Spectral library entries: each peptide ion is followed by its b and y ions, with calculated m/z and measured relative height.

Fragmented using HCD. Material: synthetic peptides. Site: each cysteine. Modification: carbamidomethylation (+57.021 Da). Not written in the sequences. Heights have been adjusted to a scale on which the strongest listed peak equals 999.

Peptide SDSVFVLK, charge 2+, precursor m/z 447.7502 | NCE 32
147.1128[440] "y1"
203.0663[979] "b2"
260.1969[829] "y2"
290.0983[190] "b3"
359.2653[350] "y3"
389.1667[20] "b4"
506.3337[909] "y4"
605.4021[260] "y5"
692.4341[999] "y6"
807.4611[250] "y7"

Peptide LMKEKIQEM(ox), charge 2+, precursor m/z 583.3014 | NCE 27
166.0532[999] "y1"
245.1318[200] "b2"
295.0958[266] "y2"
461.2391[733] "y7²⁺"
500.7784[200] "b8²⁺"
502.2694[133] "b4"
526.7594[533] "y8²⁺"
630.3643[67] "b5"
664.3334[133] "y5"
743.4484[133] "b6"
793.3760[533] "y6"
871.5070[266] "b7"
921.4710[866] "y7"
1000.5496[266] "b8"
1052.5115[133] "y8"

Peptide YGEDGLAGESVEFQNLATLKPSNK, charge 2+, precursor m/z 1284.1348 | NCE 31
147.1128[10] "y1"
221.0921[40] "b2"
261.1557[80] "y2"
348.1878[70] "y3"
350.1347[60] "b3"
445.2405[999] "y4"
465.1616[90] "b4"
522.1830[50] "b5"
573.3355[330] "y5"
635.2672[60] "b6"
686.4196[80] "y6"
706.3043[70] "b7"
763.3257[20] "b8"
787.4672[150] "y7"
858.5043[130] "y8"
892.3683[70] "b9"
931.4863[10] "y17²⁺"
967.0049[30] "y18²⁺"
971.5884[50] "y9"
979.4003[30] "b10"
1023.5469[20] "y19²⁺"
1052.0576[40] "y20²⁺"
1078.4688[20] "b11"
1085.6313[70] "y10"
1109.5712[20] "y21²⁺"
1202.6031[10] "y23²⁺"
1207.5114[30] "b12"
1213.6899[60] "y11"
1354.5797[10] "b13"
1360.7583[100] "y12"
1482.6383[10] "b14"
1489.8009[100] "y13"
1588.8694[40] "y14"
1675.9014[100] "y15"
1804.9440[20] "y16"
1861.9655[90] "y17"
1933.0026[50] "y18"

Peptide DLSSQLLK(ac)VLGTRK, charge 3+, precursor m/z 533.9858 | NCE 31
229.1183[150] "b2"
316.1503[20] "b3"
404.2616[20] "y3"
422.2742[30] "y7²⁺"
461.2831[150] "y4"
478.8162[50] "y8²⁺"
535.3582[90] "y9²⁺"
574.3671[130] "y5"
599.3875[90] "y10²⁺"
642.9036[210] "y11²⁺"
673.4355[140] "y6"
686.4196[999] "y12²⁺"
843.5411[150] "y7"
956.6251[110] "y8"
1069.7092[70] "y9"

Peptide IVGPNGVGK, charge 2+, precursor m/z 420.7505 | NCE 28
147.1128[70] "y1"
204.1343[60] "y2"
213.1598[380] "b2"
270.1812[60] "b3"
286.1635[30] "y6²⁺"
303.2027[60] "y3"
314.6743[30] "y7²⁺"
360.2242[160] "y4"
364.2085[30] "y8²⁺"
474.2671[30] "y5"
571.3198[70] "y6"
628.3413[999] "y7"
727.4097[240] "y8"

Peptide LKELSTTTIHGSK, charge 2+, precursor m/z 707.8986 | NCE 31
147.1128[80] "y1"
242.1863[450] "b2"
291.1663[280] "y3"
371.2289[519] "b3"
428.2252[350] "y4"
484.3130[100] "b4"
541.3093[70] "y5"
587.3091[60] "y11²⁺"
642.3569[150] "y6"
651.3566[450] "y12²⁺"
743.4046[200] "y7"
844.4523[240] "y8"
931.4843[799] "y9"
987.5721[40] "b9"
1044.5684[500] "y10"
1124.6310[80] "b10"
1173.6110[999] "y11"

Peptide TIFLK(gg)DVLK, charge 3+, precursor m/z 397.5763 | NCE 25
147.1128[330] "y1"
215.1390[529] "b2"
260.1969[180] "y2"
358.7187[50] "y5²⁺"
359.2183[20] "b5²⁺"
359.2653[130] "y3"
362.2074[70] "b3"
415.2607[270] "y6²⁺"
474.2922[290] "y4"
475.2915[80] "b4"
488.7949[989] "y7²⁺"
545.3370[40] "y8²⁺"
716.4301[999] "y5"
717.4294[390] "b5"
829.5142[300] "y6"
976.5826[20] "y7"

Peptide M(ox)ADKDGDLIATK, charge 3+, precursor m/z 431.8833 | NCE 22
147.1128[170] "y1"
216.6445[210] "y4²⁺"
219.0798[80] "b2"
248.1605[170] "y2"
273.1865[120] "y5²⁺"
289.1180[30] "b5²⁺"
317.6287[30] "b6²⁺"
319.1976[999] "y3"
375.1422[230] "b7²⁺"
431.6842[220] "b8²⁺"
432.2816[919] "y4"
480.7717[80] "y9²⁺"
488.2262[60] "b9²⁺"
523.7448[20] "b10²⁺"
538.2852[480] "y10²⁺"
545.3657[210] "y5"
573.8037[539] "y11²⁺"
577.2286[20] "b5"
634.2501[20] "b6"
660.3926[40] "y6"
717.4141[40] "y7"
749.2770[280] "b7"
832.4411[50] "y8"
862.3611[230] "b8"

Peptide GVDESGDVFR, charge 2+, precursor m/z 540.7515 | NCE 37
157.0972[559] "b2"
175.1190[310] "y1"
272.1241[260] "b3"
322.1874[190] "y2"
421.2558[639] "y3"
488.1987[20] "b5"
536.2827[100] "y4"
593.3042[440] "y5"
680.3362[999] "y6"
809.3788[440] "y7"
906.3840[100] "b9"
924.4058[969] "y8"